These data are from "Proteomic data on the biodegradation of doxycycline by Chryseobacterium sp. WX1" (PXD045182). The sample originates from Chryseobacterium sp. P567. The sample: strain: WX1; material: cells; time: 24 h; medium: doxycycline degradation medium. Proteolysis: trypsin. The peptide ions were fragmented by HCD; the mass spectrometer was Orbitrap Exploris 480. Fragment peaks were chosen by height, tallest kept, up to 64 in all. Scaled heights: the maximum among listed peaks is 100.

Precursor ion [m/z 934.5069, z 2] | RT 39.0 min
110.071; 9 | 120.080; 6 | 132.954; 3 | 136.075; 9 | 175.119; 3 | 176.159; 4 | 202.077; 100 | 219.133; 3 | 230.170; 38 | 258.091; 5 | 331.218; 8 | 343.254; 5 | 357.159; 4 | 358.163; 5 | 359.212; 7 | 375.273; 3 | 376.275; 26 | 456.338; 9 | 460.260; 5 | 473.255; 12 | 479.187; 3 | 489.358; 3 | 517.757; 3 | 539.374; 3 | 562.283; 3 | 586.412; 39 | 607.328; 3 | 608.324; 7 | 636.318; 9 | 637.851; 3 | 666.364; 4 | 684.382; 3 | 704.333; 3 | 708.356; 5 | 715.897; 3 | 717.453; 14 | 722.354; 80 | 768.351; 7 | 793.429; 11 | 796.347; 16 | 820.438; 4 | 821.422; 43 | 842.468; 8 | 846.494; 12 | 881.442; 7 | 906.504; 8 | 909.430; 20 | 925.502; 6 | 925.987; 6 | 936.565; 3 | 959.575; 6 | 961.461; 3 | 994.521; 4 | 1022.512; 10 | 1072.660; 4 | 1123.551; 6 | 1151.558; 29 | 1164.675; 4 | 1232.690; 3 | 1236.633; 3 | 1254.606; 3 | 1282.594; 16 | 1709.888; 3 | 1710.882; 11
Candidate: [TMT6plex]-ENYC[Carbamidomethyl]LIEMPIK[TMT6plex] - 0.99
Chemical formula: C78[13C]8H140N16[15N]2O23S2 | Calculated monoisotopic mass: 1866.9989 Da | Matched intensity: 46% | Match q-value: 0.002
Matched peaks: y3 at 586.41; intact tag at 230.17; b7 at 1151.56; y1 at 376.28; b5 at 909.43; b8 at 1282.59; b4 at 796.35; y4 at 717.45; b2 at 473.26; y5 at 846.49; b6 at 1022.51; b3 at 636.32; imm. Y at 136.08; a1 at 331.22; a4 at 768.35; a3 at 608.32; a5 at 881.44; b1 at 359.21; p-NH3++ at 925.99; y6 at 959.58; p-H2O++ at 925.50; y7 at 1072.66; a6 at 994.52; a8 at 1254.61; y8 at 1232.69; y2 at 489.36